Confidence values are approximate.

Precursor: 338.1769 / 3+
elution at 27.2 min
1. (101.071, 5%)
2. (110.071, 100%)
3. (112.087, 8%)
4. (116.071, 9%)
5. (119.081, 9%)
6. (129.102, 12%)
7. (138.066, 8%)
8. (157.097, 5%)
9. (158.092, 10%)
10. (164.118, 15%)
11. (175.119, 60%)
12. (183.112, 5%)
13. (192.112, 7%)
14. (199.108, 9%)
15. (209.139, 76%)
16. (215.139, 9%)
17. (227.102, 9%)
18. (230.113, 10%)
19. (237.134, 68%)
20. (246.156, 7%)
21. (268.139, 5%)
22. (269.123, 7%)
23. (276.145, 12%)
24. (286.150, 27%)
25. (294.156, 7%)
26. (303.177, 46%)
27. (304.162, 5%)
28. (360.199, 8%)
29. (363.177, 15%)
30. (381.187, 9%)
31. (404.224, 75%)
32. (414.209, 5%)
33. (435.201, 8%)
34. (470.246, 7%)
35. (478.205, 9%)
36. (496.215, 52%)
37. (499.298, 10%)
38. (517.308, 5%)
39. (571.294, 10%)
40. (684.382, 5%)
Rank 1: HVGSDLTQR, probability 0.99
Modified residues: none | Formula: C41H69N15O15 | Cleavages seen: 7 of 8 | Measured neutral mass: 1011.509 Da
Assignments:
1. (101.071, 5%) <imm. Q>
2. (110.071, 100%) <imm. H>
3. (112.087, 8%) <imm. R-NH3>
4. (116.071, 9%) <unassigned>
5. (119.081, 9%) <unassigned>
6. (129.102, 12%) <int. VG-CO>
7. (138.066, 8%) <unassigned>
8. (157.097, 5%) <int. VG>
9. (158.092, 10%) <y1-NH3>
10. (164.118, 15%) <unassigned>
11. (175.119, 60%) <y1>
12. (183.112, 5%) <unassigned>
13. (192.112, 7%) <unassigned>
14. (199.108, 9%) <unassigned>
15. (209.139, 76%) <a2>
16. (215.139, 9%) <int. LT>
17. (227.102, 9%) <unassigned>
18. (230.113, 10%) <int. TQ>
19. (237.134, 68%) <b2>
20. (246.156, 7%) <unassigned>
21. (268.139, 5%) <unassigned>
22. (269.123, 7%) <unassigned>
23. (276.145, 12%) <b3-H2O>
24. (286.150, 27%) <y2-NH3>
25. (294.156, 7%) <b3>
26. (303.177, 46%) <y2>
27. (304.162, 5%) <unassigned>
28. (360.199, 8%) <unassigned>
29. (363.177, 15%) <b4-H2O>
30. (381.187, 9%) <b4>
31. (404.224, 75%) <y3>
32. (414.209, 5%) <unassigned>
33. (435.201, 8%) <unassigned>
34. (470.246, 7%) <unassigned>
35. (478.205, 9%) <b5-H2O>
36. (496.215, 52%) <b5>
37. (499.298, 10%) <y4-H2O>
38. (517.308, 5%) <y4>
39. (571.294, 10%) <unassigned>
40. (684.382, 5%) <unassigned>

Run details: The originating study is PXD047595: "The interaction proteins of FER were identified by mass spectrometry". Species of origin: Arabidopsis thaliana. Experimental condition: genotype: FER-GFP transgenic; treatment: FER-GFP pull-down. Proteolysis was carried out with trypsin. Mass spectrometer: Q Exactive Plus. Fragmentation method: HCD.